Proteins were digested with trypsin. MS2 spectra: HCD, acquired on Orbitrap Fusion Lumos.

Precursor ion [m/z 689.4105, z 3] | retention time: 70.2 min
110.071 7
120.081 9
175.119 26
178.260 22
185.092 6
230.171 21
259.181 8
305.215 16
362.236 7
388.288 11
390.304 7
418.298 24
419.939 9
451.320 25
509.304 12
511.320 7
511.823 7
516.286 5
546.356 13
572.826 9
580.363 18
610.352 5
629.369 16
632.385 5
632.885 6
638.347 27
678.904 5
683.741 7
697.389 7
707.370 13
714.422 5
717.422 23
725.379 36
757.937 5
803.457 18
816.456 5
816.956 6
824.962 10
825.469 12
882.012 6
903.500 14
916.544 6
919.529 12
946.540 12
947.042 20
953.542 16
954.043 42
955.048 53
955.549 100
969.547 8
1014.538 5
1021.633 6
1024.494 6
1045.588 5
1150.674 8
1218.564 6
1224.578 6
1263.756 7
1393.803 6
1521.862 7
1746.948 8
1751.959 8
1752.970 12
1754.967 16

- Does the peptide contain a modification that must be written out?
  Yep: a TMTpro tag on the N-terminus and a TMTpro tag on K9.

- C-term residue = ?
  R = arginine.

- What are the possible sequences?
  {"[+304.2071]-LQQEIETLK[+304.2071]AER": 0.99}

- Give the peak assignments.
  175.119: y1; 305.215: intact tag; 390.304: a1; 418.298: b1; 511.320: y6 2+; 511.823: y6 2+ 13C; 546.356: b2; 632.385: y8 2+; 632.885: y8 2+ 13C; 803.457: b4; 816.456: y11-NH3 2+; 816.956: y11-NH3 2+ 13C; 824.962: y11 2+; 825.469: y11 2+ 13C; 916.544: b5; 1021.633: y6; 1045.588: b6; 1150.674: y7; 1263.756: y8

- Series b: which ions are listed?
  b1, b2, b4, b5 and b6.

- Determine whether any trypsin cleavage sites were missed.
  Number missed: 1, directly after K9.